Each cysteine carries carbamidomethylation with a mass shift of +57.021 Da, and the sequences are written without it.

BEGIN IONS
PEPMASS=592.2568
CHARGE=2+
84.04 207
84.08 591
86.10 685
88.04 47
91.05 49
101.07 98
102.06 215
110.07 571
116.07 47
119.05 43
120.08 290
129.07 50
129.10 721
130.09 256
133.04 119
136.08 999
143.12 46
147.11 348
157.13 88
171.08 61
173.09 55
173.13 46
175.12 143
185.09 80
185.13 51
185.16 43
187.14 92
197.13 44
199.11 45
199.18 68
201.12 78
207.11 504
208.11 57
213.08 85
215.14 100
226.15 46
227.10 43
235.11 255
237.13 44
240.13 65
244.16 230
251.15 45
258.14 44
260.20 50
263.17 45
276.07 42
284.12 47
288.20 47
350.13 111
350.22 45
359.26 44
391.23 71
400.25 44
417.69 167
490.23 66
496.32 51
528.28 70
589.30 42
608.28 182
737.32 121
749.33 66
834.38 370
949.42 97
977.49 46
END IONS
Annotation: E-H2O immonium = 84.04, K-NH3 immonium = 84.08, D immonium = 88.04, E immonium = 102.06, F immonium = 120.08, y1-H2O = 129.10, y1-NH3 = 130.09, C(cam) immonium = 133.04, Y immonium = 136.08, y1 = 147.11, int. DP-CO = 185.09, int. PE-CO = 199.11, a2 = 207.11, int. DP = 213.08, y2-H2O = 226.15, int. PE = 227.10, b2 = 235.11, y2 = 244.16, int. ADP = 284.12, b3 = 350.13, y3 = 391.23, y7++ = 417.69, y5 = 608.28, y6 = 737.32, y7 = 834.38
Interpretation: YADPEGCFPK (confidence 0.99)
Elemental formula: C53H74N12O17S
Bond coverage: 7 of 9
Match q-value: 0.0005
Residues the ladder does not order: Y1-A2, G6-C7

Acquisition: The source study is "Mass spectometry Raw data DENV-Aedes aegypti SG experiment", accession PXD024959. The study's record names Aedes aegypti and Dengue virus. The proteins underwent trypsin digestion.